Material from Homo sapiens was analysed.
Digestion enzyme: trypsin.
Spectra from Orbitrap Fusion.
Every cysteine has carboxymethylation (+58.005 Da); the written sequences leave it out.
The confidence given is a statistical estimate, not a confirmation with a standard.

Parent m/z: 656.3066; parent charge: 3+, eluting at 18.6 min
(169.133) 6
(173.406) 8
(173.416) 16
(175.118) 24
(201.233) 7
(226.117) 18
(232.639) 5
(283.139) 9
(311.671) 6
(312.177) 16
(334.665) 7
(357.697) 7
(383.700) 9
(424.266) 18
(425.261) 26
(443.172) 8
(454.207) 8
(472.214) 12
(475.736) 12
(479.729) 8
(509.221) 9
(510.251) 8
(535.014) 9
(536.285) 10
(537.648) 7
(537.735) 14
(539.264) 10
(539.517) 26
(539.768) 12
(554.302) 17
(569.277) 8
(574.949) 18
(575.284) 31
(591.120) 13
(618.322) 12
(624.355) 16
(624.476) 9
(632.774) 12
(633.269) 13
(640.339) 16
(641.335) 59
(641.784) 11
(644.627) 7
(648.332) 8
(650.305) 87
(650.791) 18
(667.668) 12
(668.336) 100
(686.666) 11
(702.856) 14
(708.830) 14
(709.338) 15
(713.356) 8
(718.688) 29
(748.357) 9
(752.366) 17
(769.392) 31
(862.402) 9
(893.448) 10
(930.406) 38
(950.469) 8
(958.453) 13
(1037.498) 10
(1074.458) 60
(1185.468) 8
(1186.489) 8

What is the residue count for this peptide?
It has 17 residues.

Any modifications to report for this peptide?
The answer is no.

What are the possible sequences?
  EDARPVPQGSCQSELHR	high, 99%

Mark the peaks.
175.118  y1
226.117  PQ internal
283.139  PQG internal
312.177  y2
424.266  ARPV internal
425.261  y3
454.207  b4-H2O
472.214  b4
475.736  b9++
509.221  y8++
510.251  b10-H2O++
537.735  y9++
554.302  y4
574.949  y15+++
575.284  y15+++ isotope
640.339  a6
641.335  y5
641.784  y11-NH3++
650.305  precursor-H2O+++
668.336  b6
748.357  y13++
752.366  y6-NH3
769.392  y6
893.448  b8
930.406  y7
950.469  b9
1037.498  b10
1074.458  y9